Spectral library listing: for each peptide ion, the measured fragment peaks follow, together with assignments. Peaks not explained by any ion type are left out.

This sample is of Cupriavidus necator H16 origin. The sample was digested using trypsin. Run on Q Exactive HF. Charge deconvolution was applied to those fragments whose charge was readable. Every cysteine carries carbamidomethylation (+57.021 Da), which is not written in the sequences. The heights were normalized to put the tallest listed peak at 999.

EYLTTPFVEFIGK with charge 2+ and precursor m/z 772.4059
102.0553=70 [a1+]
120.0812=182 [imm F]
129.1022=178 [y1-H2O+]
136.0761=267 [imm Y]
147.1132=63 [y1+]
197.1292=116 [int LT-H2O]
204.1342=213 [y2+]
215.1388=74 [int LT]
217.1358=75 [int PF-CO]
245.1286=131 [int PF]
265.1186=999 [a2+]
275.1019=128 [b2-H2O+]
293.1139=469 [b2+]
317.2196=101 [y3+]
344.1986=113 [int PFV]
464.2859=109 [y4+]
473.2420=121 [int PFVE]
593.3281=112 [y5+]
620.3072=176 [int PFVEF]
839.4750=73 [y7+]
936.5134=240 [y8+]
1037.5704=87 [y9+]
Match probability: 99%

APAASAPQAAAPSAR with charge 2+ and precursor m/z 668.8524
141.1023=439 [a2+]
169.0973=644 [b2+]
175.1191=112 [y1+]
212.1024=37 [int AAS-H2O]
222.1245=75 [b3-H2O+]
226.1194=98 [int PQ]
230.1140=47 [int AAS]
240.1345=674 [b3+]
283.1770=93 [a4+]
297.1548=53 [int APQ]
311.1716=176 [b4+]
327.1659=78 [int PAAS]
368.1946=52 [int APQA]
370.2077=75 [a5+]
380.1920=195 [b5-H2O+]
398.2032=125 [b5+]
413.2148=52 [y4-NH3+]
430.2395=104 [y4+]
441.2434=61 [a6+]
451.2283=68 [b6-H2O+]
469.2380=83 [b6+]
501.2751=61 [y5+]
572.3145=55 [y6+]
643.3517=104 [y7+]
771.4058=48 [y8+]
868.4642=999 [y9+]
939.5076=135 [y10+]
1026.5394=204 [y11+]
1097.5604=126 [y12+]
1168.6031=123 [y13+]
Match probability: 99%

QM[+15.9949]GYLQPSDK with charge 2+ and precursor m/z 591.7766
101.0714=154 [a1+]
129.1022=308 [y1-H2O+]
130.0867=128 [y1-NH3+]
136.0759=339 [imm Y]
147.1130=274 [y1+]
167.0818=332 [int PS-H2O]
185.0916=44 [int PS]
193.0969=97 [int GY-CO]
221.0932=46 [int GY]
226.1193=72 [int QP]
242.1525=45 [int LQ]
258.0899=81 [b2-H2O+]
259.0750=305 [b2-NH3+]
262.1406=173 [y2+]
276.1006=42 [b2+]
300.1201=133 [int PSD]
316.0971=336 [b3-NH3+]
331.1635=65 [y3-H2O+]
349.1740=113 [y3+]
368.1255=49 [int M[+15.9949]GY]
428.2159=78 [y4-H2O+]
446.2248=999 [y4+]
479.1609=150 [b4-NH3+]
556.2726=54 [y5-H2O+]
557.2567=117 [y5-NH3+]
574.2872=40 [y5+]
582.7778=53 [precursor-H2O++]
687.3684=78 [y6+]
719.3179=56 [b6-H2O+]
907.4509=97 [y8+]
Match probability: 99%

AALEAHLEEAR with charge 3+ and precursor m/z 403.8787
102.0551=88 [imm E]
110.0716=808 [imm H]
115.0870=999 [a2+]
143.0815=377 [b2+]
157.1343=310 [int AL-CO]
158.0928=88 [y1-NH3+]
175.1192=588 [y1+]
185.1287=103 [int AL]
209.1035=194 [int AH]
215.1399=175 [int LE-CO]
243.1347=148 [int LE]
246.1577=303 [y2+]
251.1508=53 [int HL]
320.1362=113 [int EAH-H2O]
338.1433=93 [int EAH]
451.2291=65 [int LEAH]
504.2416=218 [y4+]
617.3249=469 [y5+]
754.3846=100 [y6+]
825.4244=105 [y7+]
Match probability: 99%